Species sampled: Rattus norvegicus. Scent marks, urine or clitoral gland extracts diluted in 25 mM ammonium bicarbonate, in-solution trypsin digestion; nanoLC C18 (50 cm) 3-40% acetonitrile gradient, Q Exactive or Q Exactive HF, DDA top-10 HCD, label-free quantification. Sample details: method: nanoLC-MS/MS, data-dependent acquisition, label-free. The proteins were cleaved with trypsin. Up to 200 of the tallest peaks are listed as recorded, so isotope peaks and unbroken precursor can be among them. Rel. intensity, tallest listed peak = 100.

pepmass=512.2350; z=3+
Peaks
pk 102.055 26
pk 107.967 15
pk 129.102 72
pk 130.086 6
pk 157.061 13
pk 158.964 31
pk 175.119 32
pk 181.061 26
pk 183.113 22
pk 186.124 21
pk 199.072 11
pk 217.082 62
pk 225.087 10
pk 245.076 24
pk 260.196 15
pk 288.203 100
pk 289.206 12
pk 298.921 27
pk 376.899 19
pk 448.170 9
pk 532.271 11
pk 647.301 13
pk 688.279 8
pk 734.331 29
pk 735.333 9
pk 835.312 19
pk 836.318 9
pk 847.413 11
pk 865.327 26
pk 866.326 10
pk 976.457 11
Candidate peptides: {"DEEGKELSDEDIR": 0.99}
Modifications: none; Elemental formula: C61H99N17O29; Calculated monoisotopic mass: 1533.6795 Da; Share of listed intensity explained: 52%; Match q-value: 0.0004; Taxon: Rattus norvegicus; Neutral mass: 1533.683 Da; Order taken from the database: D1-E2, E3-K5, E10-D11
Explained peaks: 288.20 y2, 217.08 a2, 175.12 y1, 734.33 y6, 102.06 Imm-E, 245.08 b2, 186.12 internal GK, 647.30 y5, 289.21 y2 M+1, 847.41 y7, 976.46 y8, 532.27 y4, 735.33 y6 M+1, 688.28 b6